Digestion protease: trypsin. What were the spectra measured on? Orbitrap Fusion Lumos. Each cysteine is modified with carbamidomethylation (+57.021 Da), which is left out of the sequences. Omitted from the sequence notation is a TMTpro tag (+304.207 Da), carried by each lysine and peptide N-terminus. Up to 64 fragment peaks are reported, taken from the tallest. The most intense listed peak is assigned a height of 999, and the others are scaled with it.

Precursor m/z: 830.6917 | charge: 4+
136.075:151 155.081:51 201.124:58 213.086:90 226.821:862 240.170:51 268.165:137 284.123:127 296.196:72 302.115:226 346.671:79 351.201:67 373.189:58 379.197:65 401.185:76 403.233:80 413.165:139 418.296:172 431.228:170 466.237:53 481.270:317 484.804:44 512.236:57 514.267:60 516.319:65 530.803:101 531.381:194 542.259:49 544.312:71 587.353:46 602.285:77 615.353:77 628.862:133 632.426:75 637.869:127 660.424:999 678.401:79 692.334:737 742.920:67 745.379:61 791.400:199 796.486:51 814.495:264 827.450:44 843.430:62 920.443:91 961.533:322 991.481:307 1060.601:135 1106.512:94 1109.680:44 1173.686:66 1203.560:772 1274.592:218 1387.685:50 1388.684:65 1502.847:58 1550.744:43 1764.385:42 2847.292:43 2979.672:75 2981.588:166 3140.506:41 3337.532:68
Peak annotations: b3 660.424 | y10 1203.560 | y5 692.334 | b6 961.533 | y8 991.481 | b5 814.495 | internal PGM[Oxidation] 302.115 | y11 1274.592 | y6 791.400 | b2 531.381 | b1 418.296 | internal PGLY 431.228 | imm Y 136.075 | internal PDAE 413.165 | internal PGL 268.165 | b7 1060.601 | internal EPG 284.123 | y9 1106.512 | y7 920.443 | internal PD 213.086 | y5++ 346.671 | y10++ 602.285 | internal PGLYIA 615.353 | internal PGM[Oxidation]V 401.185 | a3 632.426 | internal PGLYI 544.312 | b8 1173.686 | y12 isotope 1388.684 | internal PGM[Oxidation]VL 514.267 | b11 1502.847 | internal TV 201.124 | internal PDAEV 512.236 | y3 466.237 | internal PG 155.081 | b5-H2O 796.486 | y12 1387.685 | b8-CH4SO 1109.680 | y13 1550.744
Proposed sequence: ILEPGM[Oxidation]VLTVEPGLYIAPDAEVPEQYR, 99%
Chemical formula: C145[13C]7H240N32[15N]2O46S
Calculated mass: 3318.7382 Da
Intensity explained: 70%
Measured neutral mass: 3318.738 Da
Order not fixed by the main ion series: P4-G5, T9-E11, P12-L14, P23-E24, Q25-R27